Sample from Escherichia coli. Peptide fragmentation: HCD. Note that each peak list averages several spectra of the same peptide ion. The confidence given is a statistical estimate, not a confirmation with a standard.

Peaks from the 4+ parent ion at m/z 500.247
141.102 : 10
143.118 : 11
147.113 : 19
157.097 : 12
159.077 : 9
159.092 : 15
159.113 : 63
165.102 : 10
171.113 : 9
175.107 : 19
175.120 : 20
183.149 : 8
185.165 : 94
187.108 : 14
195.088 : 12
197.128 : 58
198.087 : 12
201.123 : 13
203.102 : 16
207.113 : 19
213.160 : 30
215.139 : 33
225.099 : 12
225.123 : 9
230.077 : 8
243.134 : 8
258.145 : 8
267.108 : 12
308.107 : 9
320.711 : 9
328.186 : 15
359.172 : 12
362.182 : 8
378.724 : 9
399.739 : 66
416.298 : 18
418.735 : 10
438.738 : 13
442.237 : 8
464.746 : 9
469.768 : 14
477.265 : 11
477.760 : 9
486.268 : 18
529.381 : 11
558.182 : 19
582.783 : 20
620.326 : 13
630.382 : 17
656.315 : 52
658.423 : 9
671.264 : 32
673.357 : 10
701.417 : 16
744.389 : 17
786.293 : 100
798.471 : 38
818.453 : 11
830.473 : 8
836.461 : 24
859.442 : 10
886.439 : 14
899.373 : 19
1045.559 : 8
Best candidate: EINDTWGHNTGDEILRK (prob. 90%)
Chemical formula: C85H132N26O30; Calculated mass: 1996.9603 Da; Bonds covered: 8 of 16; Order not shown by the fragments: E1-I2, N3-W6, G7-H8, N9-T10, G11-D12, L15-R16
Peak assignments:
- y1, 147.113
- y3, 416.298
- y4, 529.381
- y5, 658.423
- y7, 830.473
- y9, 1045.559
- y11++, 620.326
- b2, 243.134
- y5-H2O++, 320.711
- b2-H2O, 225.123
- a2, 215.139
- imm. W, 159.092